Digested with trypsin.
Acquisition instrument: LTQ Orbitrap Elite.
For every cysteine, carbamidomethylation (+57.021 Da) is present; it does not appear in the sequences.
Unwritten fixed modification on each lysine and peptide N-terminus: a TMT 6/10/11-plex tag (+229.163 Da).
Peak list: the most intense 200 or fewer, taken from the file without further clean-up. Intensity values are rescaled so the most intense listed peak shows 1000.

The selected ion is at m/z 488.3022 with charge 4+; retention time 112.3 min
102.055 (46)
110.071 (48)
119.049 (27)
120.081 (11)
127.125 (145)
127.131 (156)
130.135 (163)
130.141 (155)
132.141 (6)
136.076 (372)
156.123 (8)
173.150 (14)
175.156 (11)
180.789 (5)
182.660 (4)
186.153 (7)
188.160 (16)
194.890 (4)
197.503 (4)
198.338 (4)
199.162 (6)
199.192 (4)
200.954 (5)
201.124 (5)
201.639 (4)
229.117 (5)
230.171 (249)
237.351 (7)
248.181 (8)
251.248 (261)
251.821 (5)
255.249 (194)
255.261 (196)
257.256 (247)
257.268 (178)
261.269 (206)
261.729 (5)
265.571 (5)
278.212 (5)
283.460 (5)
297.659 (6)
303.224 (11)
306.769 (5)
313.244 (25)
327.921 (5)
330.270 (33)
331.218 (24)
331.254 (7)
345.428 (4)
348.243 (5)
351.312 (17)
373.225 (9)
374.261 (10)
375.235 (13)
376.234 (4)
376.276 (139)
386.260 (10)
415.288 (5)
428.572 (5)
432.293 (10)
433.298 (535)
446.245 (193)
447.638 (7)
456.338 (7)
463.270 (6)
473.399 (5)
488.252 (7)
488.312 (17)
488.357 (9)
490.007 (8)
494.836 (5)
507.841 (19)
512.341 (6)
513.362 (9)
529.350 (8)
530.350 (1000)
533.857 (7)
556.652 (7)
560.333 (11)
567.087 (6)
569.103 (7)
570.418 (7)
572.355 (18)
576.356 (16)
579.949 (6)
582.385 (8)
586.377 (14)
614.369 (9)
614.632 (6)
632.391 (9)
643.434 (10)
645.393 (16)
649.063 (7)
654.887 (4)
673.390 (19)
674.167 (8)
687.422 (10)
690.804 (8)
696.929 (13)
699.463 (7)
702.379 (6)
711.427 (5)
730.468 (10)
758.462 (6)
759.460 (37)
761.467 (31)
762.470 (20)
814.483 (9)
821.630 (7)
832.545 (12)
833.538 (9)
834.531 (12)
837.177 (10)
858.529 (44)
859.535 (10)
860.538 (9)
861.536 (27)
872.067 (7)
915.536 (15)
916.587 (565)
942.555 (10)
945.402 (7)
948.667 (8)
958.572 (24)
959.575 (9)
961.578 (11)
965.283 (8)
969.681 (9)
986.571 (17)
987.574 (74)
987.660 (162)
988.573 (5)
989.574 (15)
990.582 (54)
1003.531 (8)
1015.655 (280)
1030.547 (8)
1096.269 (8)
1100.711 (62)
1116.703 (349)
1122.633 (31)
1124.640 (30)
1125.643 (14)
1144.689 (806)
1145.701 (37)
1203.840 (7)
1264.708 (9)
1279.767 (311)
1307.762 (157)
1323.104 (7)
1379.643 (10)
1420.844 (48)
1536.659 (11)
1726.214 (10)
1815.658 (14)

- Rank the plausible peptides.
  - TDIKVEYLPGK	99%

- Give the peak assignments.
  530.35 -> y3+ | 1144.69 -> b6+ | 916.59 -> b4+ | 433.30 -> y2+ | 136.08 -> immonium Y | 1116.70 -> a6+ | 1279.77 -> a7+ | 1015.66 -> b5+ | 230.17 -> tag ion | 446.25 -> b2+ | 130.14 -> tag reporter | 987.66 -> a5+ | 1307.76 -> b7+ | 127.13 -> tag reporter | 130.14 -> tag reporter | 127.13 -> tag reporter | 376.28 -> y1+ | 1420.84 -> b8+ | 102.06 -> immonium E | 759.46 -> b9++ | 1145.70 -> b6+ M+1 | 331.22 -> b1+ | 586.38 -> internal-DIK | 303.22 -> a1+ | 643.43 -> y4+ | 699.46 -> internal-IKVE | 570.42 -> internal-IKV | 512.34 -> y3-H2O+ | 201.12 -> internal-DI-CO | 229.12 -> internal-DI | 415.29 -> y2-H2O+

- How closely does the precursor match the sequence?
  Compared with the calculated m/z (488.3024), the error amounts to -0.5 ppm.